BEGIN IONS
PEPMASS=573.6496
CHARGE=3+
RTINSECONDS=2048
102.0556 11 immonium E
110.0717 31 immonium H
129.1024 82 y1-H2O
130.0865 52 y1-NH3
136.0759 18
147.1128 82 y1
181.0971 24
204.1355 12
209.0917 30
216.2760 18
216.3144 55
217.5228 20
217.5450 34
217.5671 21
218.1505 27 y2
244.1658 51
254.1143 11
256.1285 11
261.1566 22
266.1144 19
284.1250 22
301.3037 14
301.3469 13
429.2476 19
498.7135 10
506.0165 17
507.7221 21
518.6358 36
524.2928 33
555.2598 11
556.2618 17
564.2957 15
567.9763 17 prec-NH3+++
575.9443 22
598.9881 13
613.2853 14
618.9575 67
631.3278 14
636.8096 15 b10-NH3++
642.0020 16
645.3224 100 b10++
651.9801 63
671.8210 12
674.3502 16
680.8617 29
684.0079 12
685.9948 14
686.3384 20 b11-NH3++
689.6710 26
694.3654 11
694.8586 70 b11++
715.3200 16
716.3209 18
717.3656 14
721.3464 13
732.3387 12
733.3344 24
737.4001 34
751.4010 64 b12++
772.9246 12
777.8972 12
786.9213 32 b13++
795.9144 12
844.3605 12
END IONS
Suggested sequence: FVRRHTFSEEVLAK - 90%
Modified residues: none | Molecular formula: C78H123N23O21 | Precursor mass error: +0.3 ppm | Intensity explained: 36% | Protein: Pentatricopeptide repeat-containing protein 2, mitochondrial (Ptcd2, Q8R3K3) | Taxon: Mus musculus | Observed mass: 1717.927 Da

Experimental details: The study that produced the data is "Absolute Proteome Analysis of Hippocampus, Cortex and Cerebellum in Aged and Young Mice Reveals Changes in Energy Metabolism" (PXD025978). The biological source of the sample is Mus musculus. Digestion: trypsin. MS2 spectra: HCD, acquired on Q Exactive HF.